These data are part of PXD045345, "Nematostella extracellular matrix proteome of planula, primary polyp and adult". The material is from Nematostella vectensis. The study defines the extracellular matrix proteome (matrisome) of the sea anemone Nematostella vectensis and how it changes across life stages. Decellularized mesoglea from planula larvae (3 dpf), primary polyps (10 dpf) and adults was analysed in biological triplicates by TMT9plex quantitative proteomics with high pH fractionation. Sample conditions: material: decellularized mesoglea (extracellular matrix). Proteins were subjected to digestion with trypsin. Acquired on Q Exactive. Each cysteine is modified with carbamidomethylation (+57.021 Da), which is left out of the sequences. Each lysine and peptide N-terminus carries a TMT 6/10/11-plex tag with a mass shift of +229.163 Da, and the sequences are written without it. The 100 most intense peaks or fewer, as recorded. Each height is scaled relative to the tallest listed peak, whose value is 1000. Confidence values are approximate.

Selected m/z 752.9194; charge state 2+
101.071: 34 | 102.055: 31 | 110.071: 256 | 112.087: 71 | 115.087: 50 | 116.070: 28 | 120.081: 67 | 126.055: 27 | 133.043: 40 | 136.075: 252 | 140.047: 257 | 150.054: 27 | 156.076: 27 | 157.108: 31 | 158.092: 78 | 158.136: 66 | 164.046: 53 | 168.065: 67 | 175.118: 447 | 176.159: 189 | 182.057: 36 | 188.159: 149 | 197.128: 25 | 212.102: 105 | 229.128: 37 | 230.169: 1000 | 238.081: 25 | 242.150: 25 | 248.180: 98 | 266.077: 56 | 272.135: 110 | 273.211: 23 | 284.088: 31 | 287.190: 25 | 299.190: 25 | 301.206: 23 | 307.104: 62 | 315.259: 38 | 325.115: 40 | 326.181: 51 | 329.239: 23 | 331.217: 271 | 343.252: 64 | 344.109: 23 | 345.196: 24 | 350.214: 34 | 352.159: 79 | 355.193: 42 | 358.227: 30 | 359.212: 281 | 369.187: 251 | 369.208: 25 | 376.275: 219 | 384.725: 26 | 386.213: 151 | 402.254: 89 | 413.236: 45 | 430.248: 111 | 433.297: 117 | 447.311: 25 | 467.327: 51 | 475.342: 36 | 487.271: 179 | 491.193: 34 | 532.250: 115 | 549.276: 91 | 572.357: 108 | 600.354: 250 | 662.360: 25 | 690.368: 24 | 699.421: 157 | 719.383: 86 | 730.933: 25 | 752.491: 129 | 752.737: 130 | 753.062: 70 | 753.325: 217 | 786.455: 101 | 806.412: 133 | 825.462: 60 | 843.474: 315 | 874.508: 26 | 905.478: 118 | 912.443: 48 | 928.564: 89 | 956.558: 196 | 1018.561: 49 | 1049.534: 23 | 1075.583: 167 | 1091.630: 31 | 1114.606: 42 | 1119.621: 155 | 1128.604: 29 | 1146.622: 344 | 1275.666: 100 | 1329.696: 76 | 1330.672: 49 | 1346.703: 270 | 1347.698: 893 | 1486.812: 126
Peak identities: [(102.06, "immonium E"), (112.09, "immonium R-NH3"), (136.08, "immonium Y"), (157.11, "y1-H2O"), (158.09, "y1-NH3"), (175.12, "y1"), (212.10, "int PN"), (230.17, "tag ion"), (242.15, "int AGL"), (272.14, "y2-NH3"), (331.22, "a1"), (359.21, "b1"), (369.19, "y3-NH3"), (386.21, "y3"), (402.25, "a2"), (430.25, "b2"), (487.27, "b3"), (532.25, "y4-NH3"), (549.28, "y4"), (572.36, "a4"), (600.35, "b4"), (662.36, "y5"), (699.42, "b5"), (719.38, "y6"), (786.46, "b6"), (806.41, "y7"), (825.46, "b7-H2O"), (843.47, "b7"), (905.48, "y8"), (928.56, "a8"), (956.56, "b8"), (1018.56, "y9"), (1075.58, "y10"), (1091.63, "a9"), (1119.62, "b9"), (1128.60, "y11-H2O"), (1146.62, "y11")]
Top hit: EAGLVSGIYPNR
Match probability: 0.99
Not ruled out: nothing close
Modified residues: only the fixed ones; Precursor mass error: -0.4 ppm; Explained intensity: 55%; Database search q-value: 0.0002; From protein: Delta(3,5)-Delta(2,4)-dienoyl-CoA isomerase, mitochondrial (NEMVEDRAFT_v1g114223, A7SDI6); Location: 195-206